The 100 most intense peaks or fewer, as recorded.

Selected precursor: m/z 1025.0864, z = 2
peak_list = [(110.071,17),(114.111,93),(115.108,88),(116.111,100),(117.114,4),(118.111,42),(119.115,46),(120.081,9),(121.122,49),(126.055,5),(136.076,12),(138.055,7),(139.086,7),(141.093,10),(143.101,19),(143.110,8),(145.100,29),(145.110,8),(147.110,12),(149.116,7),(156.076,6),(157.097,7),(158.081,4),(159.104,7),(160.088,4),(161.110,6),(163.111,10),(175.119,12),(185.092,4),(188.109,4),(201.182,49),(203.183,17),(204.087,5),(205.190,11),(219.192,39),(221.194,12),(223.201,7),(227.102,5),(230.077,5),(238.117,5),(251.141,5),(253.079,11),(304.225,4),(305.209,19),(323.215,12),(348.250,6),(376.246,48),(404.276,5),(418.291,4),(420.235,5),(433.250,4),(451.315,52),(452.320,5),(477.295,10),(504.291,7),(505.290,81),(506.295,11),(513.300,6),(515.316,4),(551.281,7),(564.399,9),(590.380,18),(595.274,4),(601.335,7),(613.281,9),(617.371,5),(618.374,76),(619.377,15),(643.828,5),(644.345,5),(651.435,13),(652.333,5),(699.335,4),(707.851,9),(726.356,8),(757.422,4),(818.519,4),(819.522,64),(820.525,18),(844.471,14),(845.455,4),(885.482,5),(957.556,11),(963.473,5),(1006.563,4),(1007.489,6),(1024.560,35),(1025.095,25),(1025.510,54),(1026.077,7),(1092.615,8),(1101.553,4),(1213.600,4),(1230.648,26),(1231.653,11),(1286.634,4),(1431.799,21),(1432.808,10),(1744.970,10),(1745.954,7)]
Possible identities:
  (itraq8)-AELPELGTDPASIK(itraq8)	99%
Chemical formula: C77[13C]14H153N21[15N]2O29
Calculated mass: 2048.1615 Da
Error: -1.6 ppm
Protein match: Talin-1 (C7M84_017128, A0A423SL60)
Residues: 237-250
Neutral mass: 2048.158 Da
Labelled peaks: 451.315 (y1+), 564.399 (y2+), 651.435 (y3+), 819.522 (y5+), 1092.615 (y8+), 1431.799 (y11+), 376.246 (b1+), 505.290 (b2+), 618.374 (b3+), 844.471 (b5+), 957.556 (b6+), 1230.648 (b9+), 348.250 (a1+), 477.295 (a2+), 590.380 (a3+), 227.102 (internal-PE), 613.281 (internal-PELGTD), 305.209 (whole tag), 114.111 (reporter ion), 115.108 (reporter ion), 116.111 (reporter ion), 117.114 (reporter ion), 118.111 (reporter ion), 119.115 (reporter ion), 121.122 (reporter ion), 452.320 (y1+ isotope), 506.295 (b2+ isotope), 619.377 (b3+ isotope), 820.525 (y5+ isotope), 1231.653 (b9+ isotope), 1432.808 (y11+ isotope)

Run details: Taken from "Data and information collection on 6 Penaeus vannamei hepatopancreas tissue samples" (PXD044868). The sample under study is from Penaeus vannamei. The sample: material: hepatopancreas; treatment: white spot syndrome virus infection; time: 12 h post infection. The peptides come from proteins digested with trypsin. The mass spectrometer was Q Exactive HF.